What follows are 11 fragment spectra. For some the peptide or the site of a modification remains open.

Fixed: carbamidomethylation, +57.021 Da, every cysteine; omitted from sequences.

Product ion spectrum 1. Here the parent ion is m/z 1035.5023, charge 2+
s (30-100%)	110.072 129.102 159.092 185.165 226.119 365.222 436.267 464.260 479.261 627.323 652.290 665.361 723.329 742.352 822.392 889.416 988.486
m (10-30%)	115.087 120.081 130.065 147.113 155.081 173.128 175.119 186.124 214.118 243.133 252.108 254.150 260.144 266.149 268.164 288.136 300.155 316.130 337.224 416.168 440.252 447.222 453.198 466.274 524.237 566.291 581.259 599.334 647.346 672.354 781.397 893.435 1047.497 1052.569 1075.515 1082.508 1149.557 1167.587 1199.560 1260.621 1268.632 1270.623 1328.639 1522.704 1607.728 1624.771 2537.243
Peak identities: b5+ 464.260 | b7+ 742.352 | b8+ 889.416 | b9+ 988.486 | b6+ 627.323 | immonium W 159.092 | a5+ 436.267 | immonium H 110.072 | a2+ 185.165 | y9+ 1082.508 | immonium F 120.081 | int. GGH 252.108 | b14+ 1522.704 | int. VGG 214.118 | y3+ 447.222 | b10+ 1075.515 | y2-H2O+ 243.133 | b12+ 1260.621 | y11+ 1328.639
Peptide: LVGGHYDFVSGKFDTWEL
Reliability: very strong
Alternatives: n/a

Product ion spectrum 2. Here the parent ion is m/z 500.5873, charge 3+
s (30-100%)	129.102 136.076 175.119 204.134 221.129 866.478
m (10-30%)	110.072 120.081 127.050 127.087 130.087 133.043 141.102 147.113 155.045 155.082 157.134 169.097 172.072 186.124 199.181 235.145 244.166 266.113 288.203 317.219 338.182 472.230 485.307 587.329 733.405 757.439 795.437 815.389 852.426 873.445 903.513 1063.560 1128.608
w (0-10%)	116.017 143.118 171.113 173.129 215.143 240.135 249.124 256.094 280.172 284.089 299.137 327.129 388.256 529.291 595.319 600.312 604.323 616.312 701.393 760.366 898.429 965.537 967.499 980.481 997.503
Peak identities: immonium Y 136.076 | y7+ 866.478 | y1+ 175.119 | b2+ 172.072 | y9+ 1128.608 | y6+ 795.437 | y2+ 338.182 | b2-NH3+ 155.045 | y8+ 965.537 | b3-NH3+ 284.089 | y4+ 595.319
Peptide: GNEAYVASIKEYR
Reliability: very strong
Alternatives: n/a

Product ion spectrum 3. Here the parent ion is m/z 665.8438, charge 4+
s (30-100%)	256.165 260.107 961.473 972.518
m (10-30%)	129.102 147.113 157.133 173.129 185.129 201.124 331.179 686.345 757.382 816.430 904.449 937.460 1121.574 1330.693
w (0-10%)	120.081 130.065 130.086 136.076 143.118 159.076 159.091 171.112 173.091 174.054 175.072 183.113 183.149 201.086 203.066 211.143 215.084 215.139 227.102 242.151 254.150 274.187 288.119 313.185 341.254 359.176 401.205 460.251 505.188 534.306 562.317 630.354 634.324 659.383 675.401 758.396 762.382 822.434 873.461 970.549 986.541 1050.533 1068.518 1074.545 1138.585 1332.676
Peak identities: y1-H2O+ 129.102 | y8+ 937.460 | a2+ 173.129 | b2+ 201.124 | y1+ 147.113 | y10+ 1121.574 | b2-H2O+ 183.113 | b3-H2O+ 254.150 | y8-CH4SO+ 873.461 | y9+ 1050.533 | y1-NH3+ 130.086 | y7+ 822.434 | y9-CH4SO+ 986.541 | b4+ 401.205 | y5+ 562.317 | y6+ 675.401
Peptide: LSAEINRPENSGLSAALDM(+15.99)LTDAKK
Reliability: strong
Alternatives: n/a

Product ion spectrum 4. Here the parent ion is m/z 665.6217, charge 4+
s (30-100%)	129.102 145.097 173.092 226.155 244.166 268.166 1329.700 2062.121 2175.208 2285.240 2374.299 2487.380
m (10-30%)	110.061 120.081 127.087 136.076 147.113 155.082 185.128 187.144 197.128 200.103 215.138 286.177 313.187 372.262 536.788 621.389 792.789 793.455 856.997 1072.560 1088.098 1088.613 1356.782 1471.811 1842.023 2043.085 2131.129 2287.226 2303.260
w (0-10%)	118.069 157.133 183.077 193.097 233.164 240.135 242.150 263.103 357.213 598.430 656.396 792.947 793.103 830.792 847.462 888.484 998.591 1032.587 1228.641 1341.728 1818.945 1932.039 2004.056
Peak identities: y2+ 244.166 | y18+ 2062.121 | y1-H2O+ 129.102 | y21+ 2374.299 | b3-H2O+ 268.166 | b2+ 173.092 | y19+ 2175.208 | a2+ 145.097 | y20-H2O+ 2285.240 | y22+ 2487.380 | y2-H2O+ 226.155 | int. LAQ 313.187 | immonium Y 136.076 | int. AQ 200.103 | int. TL-CO 187.144 | y1+ 147.113 | y20+ 2303.260 | b3+ 286.177 | y11++ 621.389 | b2-H2O+ 155.082 | int. LA 185.128 | y3+ 372.262 | y13+ 1471.811 | y16+ 1842.023 | y14++ isotope 793.455 | y12+ 1356.782 | y19++ 1088.098 | y15++ 856.997 | int. TL-H2O 197.128 | int. TL 215.138 | int. LA-CO 157.133 | y14++ 792.947 | b4+ 357.213 | int. QL 242.150 | y5+ 598.430
Peptide: ATLAQLGYEKLDDITGRTDLLKPK
Reliability: very strong
Alternatives: n/a

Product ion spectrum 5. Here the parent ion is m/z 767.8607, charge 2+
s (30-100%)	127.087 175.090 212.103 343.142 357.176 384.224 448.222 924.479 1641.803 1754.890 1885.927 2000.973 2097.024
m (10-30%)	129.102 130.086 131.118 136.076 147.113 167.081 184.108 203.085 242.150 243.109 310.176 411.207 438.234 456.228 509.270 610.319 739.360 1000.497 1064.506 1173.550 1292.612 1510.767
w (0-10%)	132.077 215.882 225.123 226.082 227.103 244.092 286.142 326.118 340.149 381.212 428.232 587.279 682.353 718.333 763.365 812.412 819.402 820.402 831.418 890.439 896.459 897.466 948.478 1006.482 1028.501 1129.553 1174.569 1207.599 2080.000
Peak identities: y1-H2O+ 129.102 | y1+ 147.113 | immonium Y 136.076 | y11+ 1292.612 | y1-NH3+ 130.086 | b2+ 243.109 | b2-NH3+ 226.082 | y10+ 1129.553 | y9+ 1028.501
Peptide: NQYTFNVESGFTK
Reliability: strong
Alternatives: n/a

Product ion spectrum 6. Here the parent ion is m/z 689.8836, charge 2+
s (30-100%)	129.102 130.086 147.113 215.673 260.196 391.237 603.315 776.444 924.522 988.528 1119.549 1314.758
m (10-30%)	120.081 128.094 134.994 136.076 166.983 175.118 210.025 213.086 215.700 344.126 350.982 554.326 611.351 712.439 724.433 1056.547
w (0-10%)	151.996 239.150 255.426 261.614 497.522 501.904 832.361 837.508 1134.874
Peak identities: y1+ 147.113 | b8+ 988.528 | y1-H2O+ 129.102 | y1-NH3+ 130.086 | b8-CH4SO+ 924.522 | b6+ 776.444 | y5+ 603.315 | y2+ 260.196 | y3+ 391.237 | int. PDM 344.126 | int. PD 213.086 | immonium F 120.081 | b2-NH3+ 239.150
Peptide: VRFM(+15.99)IIPDMLK
Reliability: strong
Alternatives: n/a

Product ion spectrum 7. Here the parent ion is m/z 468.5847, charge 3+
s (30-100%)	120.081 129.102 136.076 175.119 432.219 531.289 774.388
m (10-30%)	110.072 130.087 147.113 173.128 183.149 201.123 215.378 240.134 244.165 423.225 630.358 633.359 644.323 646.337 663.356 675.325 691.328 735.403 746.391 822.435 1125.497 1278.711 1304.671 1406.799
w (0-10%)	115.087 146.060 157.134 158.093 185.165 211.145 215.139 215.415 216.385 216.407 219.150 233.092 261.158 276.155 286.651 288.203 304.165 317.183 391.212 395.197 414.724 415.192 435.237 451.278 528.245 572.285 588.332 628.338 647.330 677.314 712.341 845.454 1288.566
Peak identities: y4+ 531.289 | immonium F 120.081 | y1+ 175.119 | b6+ 774.388 | y3+ 432.219 | y5+ 630.358 | y10+ 1304.671 | a6+ 746.391 | b5+ 646.337 | y10-NH3++ 644.323 | y1-NH3+ 158.093 | a2+ 219.150 | y3-NH3+ 415.192 | y2+ 304.165
Peptide: VFRENQVVQER
Reliability: very strong
Alternatives: n/a

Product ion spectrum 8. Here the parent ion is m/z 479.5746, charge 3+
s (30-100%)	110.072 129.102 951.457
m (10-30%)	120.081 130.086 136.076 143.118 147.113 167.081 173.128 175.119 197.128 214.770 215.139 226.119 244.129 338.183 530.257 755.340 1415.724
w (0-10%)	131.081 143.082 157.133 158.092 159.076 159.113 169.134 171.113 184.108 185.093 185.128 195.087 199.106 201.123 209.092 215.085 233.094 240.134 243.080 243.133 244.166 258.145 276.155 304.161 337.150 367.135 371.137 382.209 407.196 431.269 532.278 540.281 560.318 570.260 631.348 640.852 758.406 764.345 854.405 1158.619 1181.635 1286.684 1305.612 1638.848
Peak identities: y1-H2O+ 129.102 | y8+ 951.457 | a2+ 215.139 | y1+ 147.113 | immonium Y 136.076 | y6+ 755.340 | y1-NH3+ 130.086 | b2+ 243.133 | y4+ 570.260 | y2+ 276.155 | y2-H2O+ 258.145 | y7+ 854.405 | y11-H2O+ 1305.612 | y3+ 407.196 | int. PVGQ 382.209 | y9++ 540.281
Peptide: LEDKPVGQYMEK
Reliability: very strong
Alternatives: n/a

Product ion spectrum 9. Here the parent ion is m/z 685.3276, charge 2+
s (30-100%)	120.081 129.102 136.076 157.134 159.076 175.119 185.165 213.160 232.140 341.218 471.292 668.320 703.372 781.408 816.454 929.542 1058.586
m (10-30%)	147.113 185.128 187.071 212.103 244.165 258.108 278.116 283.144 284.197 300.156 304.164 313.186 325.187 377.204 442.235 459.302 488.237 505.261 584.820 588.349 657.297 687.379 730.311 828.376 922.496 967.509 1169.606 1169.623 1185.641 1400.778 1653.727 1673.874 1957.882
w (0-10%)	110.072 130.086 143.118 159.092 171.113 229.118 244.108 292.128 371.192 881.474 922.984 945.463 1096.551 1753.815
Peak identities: y1+ 175.119 | y5+ 657.297 | y2+ 304.164 | immonium W 159.092 | immonium H 110.072 | b2+ 244.108
Peptide: WGLDLQSEHER
Reliability: moderate
Alternatives: GGYFEM(+15.99)TNIPPK (very weak)
More than one sequence is compatible with the scan.

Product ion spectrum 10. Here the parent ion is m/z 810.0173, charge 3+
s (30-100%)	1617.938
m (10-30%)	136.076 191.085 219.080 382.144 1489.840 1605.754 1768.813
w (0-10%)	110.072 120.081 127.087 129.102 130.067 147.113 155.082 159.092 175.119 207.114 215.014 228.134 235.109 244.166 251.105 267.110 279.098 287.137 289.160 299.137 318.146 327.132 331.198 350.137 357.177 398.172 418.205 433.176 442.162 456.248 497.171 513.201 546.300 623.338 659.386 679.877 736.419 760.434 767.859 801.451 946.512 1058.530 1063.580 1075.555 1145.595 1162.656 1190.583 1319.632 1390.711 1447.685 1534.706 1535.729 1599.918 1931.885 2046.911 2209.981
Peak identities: immonium Y 136.076 | a2+ 191.085 | y14+ 1605.754 | y15+ 1768.813 | b2+ 219.080 | b3+ 382.144 | y6+ 760.434 | y3+ 418.205 | y7+ 946.512 | int. YDY 442.162 | y4+ 546.300 | y12+ 1447.685 | y2+ 289.160 | y16+ 1931.885 | y17+ 2046.911 | b4+ 497.171 | y13++ 767.859 | int. YD 279.098 | y9+ 1190.583 | y8-NH3+ 1058.530 | y1+ 175.119 | b3-CH4SO+ 318.146 | y13+ 1534.706 | y5+ 659.386 | y8+ 1075.555 | y10+ 1319.632 | y18+ 2209.981 | immonium W 159.092 | int. YY 327.132 | int. AYDY 513.201 | int. AY 235.109 | int. YD-CO 251.105 | b2-CH4SO+ 155.082 | int. AYD 350.137 | int. AY-CO 207.114 | int. YYA 398.172 | b4-CH4SO+ 433.176 | int. ASGA 287.137
Peptide: M(+15.99)AYDYYASGAEDEWTLKENR
Reliability: very strong
Alternatives: n/a

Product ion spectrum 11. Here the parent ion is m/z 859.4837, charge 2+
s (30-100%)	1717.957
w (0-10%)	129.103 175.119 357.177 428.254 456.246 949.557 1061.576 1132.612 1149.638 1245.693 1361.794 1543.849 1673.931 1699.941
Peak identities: precursor+ 1717.957 | b4+ 357.177 | y1+ 175.119 | y10-NH3+ 1132.612 | b5+ 456.246 | y8+ 949.557 | y12+ 1361.794 | y10+ 1149.638 | y11-NH3+ 1245.693 | a2+ 129.103 | b15+ 1543.849 | y9-NH3+ 1061.576 | a5+ 428.254
Peptide: VGAEVIAEYTVAALRR
Reliability: strong
Alternatives: n/a

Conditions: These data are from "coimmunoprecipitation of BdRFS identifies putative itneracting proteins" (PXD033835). The sample derives from Brachypodium distachyon. The study looks for proteins that interact with the Brachypodium distachyon Regulator of Stress and Flowering protein (BdRFS) in healthy leaf tissue. An N-terminally His-SUMO-tagged BdRFS, truncated by its first 45 residues to make it soluble, was used as bait for co-immunoprecipitation, and the eluted proteins were identified by LC-MS/MS. Digestion: trypsin. The mass spectrometer was Q Exactive HF. Where isotope peaks gave a fragment's charge, it was converted to its singly charged m/z.